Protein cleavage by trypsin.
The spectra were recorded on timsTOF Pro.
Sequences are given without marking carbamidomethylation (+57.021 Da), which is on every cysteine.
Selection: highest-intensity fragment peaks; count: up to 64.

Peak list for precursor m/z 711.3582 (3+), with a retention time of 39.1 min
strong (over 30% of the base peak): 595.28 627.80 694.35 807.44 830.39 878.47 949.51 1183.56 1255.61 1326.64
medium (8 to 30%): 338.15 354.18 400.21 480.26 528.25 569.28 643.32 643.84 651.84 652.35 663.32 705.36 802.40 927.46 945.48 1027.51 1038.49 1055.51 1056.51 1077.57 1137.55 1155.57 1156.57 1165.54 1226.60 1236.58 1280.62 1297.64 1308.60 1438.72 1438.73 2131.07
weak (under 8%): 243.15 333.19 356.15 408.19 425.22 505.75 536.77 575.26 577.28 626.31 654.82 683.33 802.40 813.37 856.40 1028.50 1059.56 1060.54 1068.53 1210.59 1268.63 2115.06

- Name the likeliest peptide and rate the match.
  WGRPEGFPQQAALVDFTGR - 99%

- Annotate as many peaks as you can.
  333.19 y3
354.18 int(PQQ)
400.21 b3
425.22 int(PQQA)
480.26 y4
528.25 b9++
577.28 y5-H2O
595.28 y5
626.31 b5
627.80 b11++
643.32 y12-NH3++
651.84 y12++
652.35 y12++ M+1
663.32 b12++
683.33 b6
694.35 y6
705.36 prec-H2O+++
802.40 a7
807.44 y7
813.37 b7-NH3
830.39 b7
878.47 y8
927.46 b8
949.51 y9
1027.51 a9
1038.49 b9-NH3
1055.51 b9
1056.51 b9 M+1
1059.56 y10-H2O
1060.54 y10-NH3
1077.57 y10
1155.57 a10
1156.57 a10 M+1
1183.56 b10
1236.58 b11-H2O
1308.60 b12-NH3
1438.72 b13

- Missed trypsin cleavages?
  Missed sites: 0.